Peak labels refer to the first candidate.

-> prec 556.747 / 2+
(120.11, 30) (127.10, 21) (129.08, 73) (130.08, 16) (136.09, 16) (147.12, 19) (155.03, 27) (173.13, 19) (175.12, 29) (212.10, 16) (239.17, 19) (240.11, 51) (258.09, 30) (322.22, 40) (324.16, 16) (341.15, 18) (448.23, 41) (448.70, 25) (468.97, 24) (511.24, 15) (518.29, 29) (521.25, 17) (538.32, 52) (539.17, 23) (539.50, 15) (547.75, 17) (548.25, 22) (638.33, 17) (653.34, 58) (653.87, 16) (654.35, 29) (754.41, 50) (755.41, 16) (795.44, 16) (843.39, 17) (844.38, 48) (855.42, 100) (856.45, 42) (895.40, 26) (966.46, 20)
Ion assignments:
- y1 +R, 175.12
- y2 +F, 322.22
- y4 +SE, 538.32
- y5 +D, 653.34
- y6 +T, 754.41
- y7 +T, 855.42
- b2 +EQ, 258.09
- y4-17, 521.25
- y8-17, 966.46
- b2-18, 240.11
- b3-18, 341.15
- parent-18^2+, 547.75
- imm F, 120.11
- y4 M+1, 539.17
- y6 M+1, 755.41
- y7 M+1, 856.45
Likeliest peptide: EQTTDSEFR [confident]
PTMs: none; Chemical formula: C45H69N13O20; Theoretical neutral mass: 1111.4782 Da; Protein: histidine kinase (Nmar_1207, A9A5U8); Location: 50-58; Taxon: Nitrosopumilus maritimus; Observed mass: 1111.479 Da

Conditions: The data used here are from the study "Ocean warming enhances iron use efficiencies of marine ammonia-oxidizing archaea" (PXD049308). Sample from Nitrosopumilus maritimus SCM1. Conditions of this sample: strain: SCM1; material: whole cells; medium: trace metal clean medium with 1 mM ammonia. Cleaved with trypsin. The peptides were measured on Orbitrap Fusion. Low-resolution MS/MS; allow 0.5 m/z on fragment masses.